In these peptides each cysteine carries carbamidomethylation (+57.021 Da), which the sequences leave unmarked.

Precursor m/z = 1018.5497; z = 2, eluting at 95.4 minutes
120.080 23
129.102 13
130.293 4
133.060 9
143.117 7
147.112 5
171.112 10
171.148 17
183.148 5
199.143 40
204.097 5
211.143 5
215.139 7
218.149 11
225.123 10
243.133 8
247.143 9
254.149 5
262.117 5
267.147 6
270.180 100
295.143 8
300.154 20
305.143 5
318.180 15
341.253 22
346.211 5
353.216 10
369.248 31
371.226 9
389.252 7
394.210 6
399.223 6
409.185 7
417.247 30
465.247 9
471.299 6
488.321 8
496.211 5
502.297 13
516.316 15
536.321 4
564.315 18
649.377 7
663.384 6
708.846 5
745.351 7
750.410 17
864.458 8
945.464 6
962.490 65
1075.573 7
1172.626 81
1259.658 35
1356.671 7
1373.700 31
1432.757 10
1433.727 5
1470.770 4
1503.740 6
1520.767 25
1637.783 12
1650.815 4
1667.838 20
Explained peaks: 147.112 is y_1, 218.149 is y_2, 502.297 is y_5, 750.410 is y_7, 962.490 is y_9, 1075.573 is y_10, 1172.626 is y_11, 1259.658 is y_12, 1373.700 is y_13, 1520.767 is y_14, 1667.838 is y_15, 199.143 is b_2, 270.180 is b_3, 369.248 is b_4, 516.316 is b_5, 663.384 is b_6, 864.458 is b_8, 129.102 is y_1-H2O, 945.464 is y_9-NH3, 1356.671 is y_13-NH3, 1503.740 is y_14-NH3, 1650.815 is y_15-NH3, 171.148 is a_2, 341.253 is a_4, 488.321 is a_5, 143.117 is VA-CO internal, 171.112 is VA internal, 183.148 is PL-CO internal, 211.143 is PL internal, 247.143 is VF internal, 262.117 is FN internal, 267.147 is FF-CO internal, 295.143 is FF internal, 318.180 is AVF internal, 394.210 is VFF internal, 409.185 is FFN internal, 417.247 is VAVF internal, 465.247 is AVFF internal, 120.080 is immonium F
Suggested sequence: VVAVFFNSPLPDTFGNLAK [0.99]
Calculated mass: 2035.0779 Da
Precursor error: +3.4 ppm
Explained intensity: 79%
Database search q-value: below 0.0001
Measured neutral mass: 2035.085 Da
Order not fixed by the main ion series: P11-D12, T13-F14, G15-L17

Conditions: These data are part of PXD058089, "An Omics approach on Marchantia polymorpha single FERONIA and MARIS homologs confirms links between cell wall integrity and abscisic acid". Sample: Marchantia polymorpha. Sample conditions: run type: fraction series; material: thallus with rhizoids; pooled conditions: Tak-1, Tak-2, Mpfer-1, Mpmri-1; extract: strong cation exchange fractionation; fraction: SCX fraction 8. Proteolysis: trypsin. The instrument was Q Exactive Plus, and the fragmentation method was HCD.